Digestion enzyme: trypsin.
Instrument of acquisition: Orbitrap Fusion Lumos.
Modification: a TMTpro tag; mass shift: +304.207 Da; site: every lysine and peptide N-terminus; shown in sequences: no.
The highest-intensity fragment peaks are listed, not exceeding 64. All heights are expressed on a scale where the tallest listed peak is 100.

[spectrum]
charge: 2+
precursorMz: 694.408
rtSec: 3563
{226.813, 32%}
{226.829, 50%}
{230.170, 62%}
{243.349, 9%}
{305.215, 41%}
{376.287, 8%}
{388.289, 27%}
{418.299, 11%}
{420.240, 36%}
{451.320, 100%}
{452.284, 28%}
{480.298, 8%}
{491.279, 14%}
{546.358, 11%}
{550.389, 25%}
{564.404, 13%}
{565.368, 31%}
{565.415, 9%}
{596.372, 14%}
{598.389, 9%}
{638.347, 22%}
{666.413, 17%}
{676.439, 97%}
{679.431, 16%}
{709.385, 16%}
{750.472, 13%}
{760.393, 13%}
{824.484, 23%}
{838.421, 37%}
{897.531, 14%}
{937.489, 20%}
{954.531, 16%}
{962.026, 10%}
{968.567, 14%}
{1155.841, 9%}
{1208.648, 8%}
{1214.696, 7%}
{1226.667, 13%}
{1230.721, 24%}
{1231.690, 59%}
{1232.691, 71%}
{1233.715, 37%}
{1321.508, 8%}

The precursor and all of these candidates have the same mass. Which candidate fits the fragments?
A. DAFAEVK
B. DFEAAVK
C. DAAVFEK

Candidate A, DAFAEVK. Ion types: b and y; matched: 12 for A, 6 for B and 6 for C.

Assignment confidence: almost certain, 99%
Peaks accounted for: y1 (451.32), y2 (550.39), y3 (679.43), y4 (750.47), y5 (897.53), y6 (968.57), b1 (420.24), b2 (491.28), b3 (638.35), b4 (709.39), b5 (838.42), b6 (937.49), intact tag (305.22)